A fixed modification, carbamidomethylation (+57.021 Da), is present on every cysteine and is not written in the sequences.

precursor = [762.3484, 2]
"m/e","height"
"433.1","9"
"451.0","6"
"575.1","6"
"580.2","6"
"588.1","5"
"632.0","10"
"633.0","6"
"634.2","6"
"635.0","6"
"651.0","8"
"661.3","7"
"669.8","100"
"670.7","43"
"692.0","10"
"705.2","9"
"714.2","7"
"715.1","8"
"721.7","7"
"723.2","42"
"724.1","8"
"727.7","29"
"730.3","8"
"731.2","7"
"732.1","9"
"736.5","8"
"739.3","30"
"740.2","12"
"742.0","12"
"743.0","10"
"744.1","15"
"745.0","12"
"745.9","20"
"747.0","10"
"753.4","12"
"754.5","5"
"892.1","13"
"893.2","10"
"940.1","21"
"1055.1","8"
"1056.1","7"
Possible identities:
1. GGAPADYQPSFSGGGR (90%)
Mods: none | Formula: C65H94N20O23 | Mass error: +1.4 ppm | Share of listed intensity explained: 38% | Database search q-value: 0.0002
Annotated peaks: 433.1: y5; 451.0: b6-H2O; 580.2: y6; 632.0: b7; 633.0: b7 13C; 669.8: y13^2; 705.2: y14^2; 732.1: a8; 742.0: b8-H2O; 753.4: precursor-H2O^2; 892.1: y9; 893.2: y9 13C; 1055.1: y10; 1056.1: y10 13C

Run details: The proteins were cleaved with trypsin. Fragmentation type: CID. The fragment scans are low resolution (about ±0.5 m/z).